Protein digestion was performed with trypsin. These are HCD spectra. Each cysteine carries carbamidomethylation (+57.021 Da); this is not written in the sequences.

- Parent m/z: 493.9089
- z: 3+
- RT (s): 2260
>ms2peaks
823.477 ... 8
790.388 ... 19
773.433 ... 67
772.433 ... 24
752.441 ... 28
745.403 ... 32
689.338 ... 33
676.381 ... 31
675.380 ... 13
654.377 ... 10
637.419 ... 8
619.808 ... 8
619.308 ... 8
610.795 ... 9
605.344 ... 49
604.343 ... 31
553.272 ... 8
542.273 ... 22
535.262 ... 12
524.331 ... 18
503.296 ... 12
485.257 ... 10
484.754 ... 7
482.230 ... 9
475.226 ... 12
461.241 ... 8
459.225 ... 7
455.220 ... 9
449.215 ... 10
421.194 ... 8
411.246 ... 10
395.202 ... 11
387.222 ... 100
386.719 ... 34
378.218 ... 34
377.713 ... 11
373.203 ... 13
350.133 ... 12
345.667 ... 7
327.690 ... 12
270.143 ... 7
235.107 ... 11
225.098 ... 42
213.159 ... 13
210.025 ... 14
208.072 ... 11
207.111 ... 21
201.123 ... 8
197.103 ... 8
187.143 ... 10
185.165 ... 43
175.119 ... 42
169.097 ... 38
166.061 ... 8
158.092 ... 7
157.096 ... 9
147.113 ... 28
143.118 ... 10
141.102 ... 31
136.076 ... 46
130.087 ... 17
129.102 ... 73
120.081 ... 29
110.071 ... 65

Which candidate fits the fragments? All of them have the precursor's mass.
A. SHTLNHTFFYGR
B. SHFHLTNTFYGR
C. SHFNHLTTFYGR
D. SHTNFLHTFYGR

SHTLNHTFFYGR, labeled A.

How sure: 99%
Labelled peaks:
* 110.071 = imm. H
* 120.081 = imm. F
* 136.076 = imm. Y
* 158.092 = y1-NH3
* 175.119 = y1
* 197.103 = a2
* 225.098 = b2
* 345.667 = b6^2+
* 395.202 = y3
* 455.220 = y7-H2O^2+
* 535.262 = b5-H2O
* 542.273 = y4
* 553.272 = b5
* 619.308 = y10-H2O^2+
* 619.808 = y10-NH3^2+
* 689.338 = y5
* 790.388 = y6
Further peaks fit a co-eluting peptide: YADIIVHR, charge 2, m/z 493.77; its peaks: b2 235.107, b3 350.133, y3 411.246, y4 524.331, y6 752.441, y7 823.477